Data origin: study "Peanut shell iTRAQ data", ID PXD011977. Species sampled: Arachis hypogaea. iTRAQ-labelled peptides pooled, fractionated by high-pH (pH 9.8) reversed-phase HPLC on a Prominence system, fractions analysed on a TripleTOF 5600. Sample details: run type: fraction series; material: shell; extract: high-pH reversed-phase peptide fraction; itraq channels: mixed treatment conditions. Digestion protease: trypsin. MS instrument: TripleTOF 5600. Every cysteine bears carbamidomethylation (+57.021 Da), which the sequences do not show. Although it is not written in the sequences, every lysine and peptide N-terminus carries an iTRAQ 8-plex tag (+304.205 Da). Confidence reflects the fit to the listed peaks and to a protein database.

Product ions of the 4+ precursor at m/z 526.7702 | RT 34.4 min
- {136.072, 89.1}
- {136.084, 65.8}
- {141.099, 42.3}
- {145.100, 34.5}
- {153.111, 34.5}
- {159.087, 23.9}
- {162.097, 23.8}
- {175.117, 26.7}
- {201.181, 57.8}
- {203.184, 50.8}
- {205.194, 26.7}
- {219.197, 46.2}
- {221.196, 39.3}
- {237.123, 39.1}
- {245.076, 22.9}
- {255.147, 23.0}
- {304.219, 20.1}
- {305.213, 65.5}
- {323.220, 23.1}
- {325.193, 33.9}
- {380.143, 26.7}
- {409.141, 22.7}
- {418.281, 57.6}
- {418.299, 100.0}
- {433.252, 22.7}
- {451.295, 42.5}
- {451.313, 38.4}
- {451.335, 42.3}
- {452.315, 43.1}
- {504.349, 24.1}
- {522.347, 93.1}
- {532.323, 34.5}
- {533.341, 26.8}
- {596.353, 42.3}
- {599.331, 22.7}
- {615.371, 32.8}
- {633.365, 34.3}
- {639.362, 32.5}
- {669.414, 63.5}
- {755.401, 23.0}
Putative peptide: INTMTYDEYFAK [highly likely]
Modified residues: only the fixed ones | Formula: C82[13C]14H146N20[15N]2O28S | Calculated mass: 2103.0808 Da | Matched intensity: 28% | Bond coverage: 4 of 11 | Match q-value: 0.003 | Order not fixed by the main ion series: N2-Y9
Fragment ions: y1 = 451.31, y2 = 522.35, y3 = 669.41, b1 = 418.30, b3-H2O = 615.37, a2 = 504.35, int TYD = 380.14, intact tag = 305.21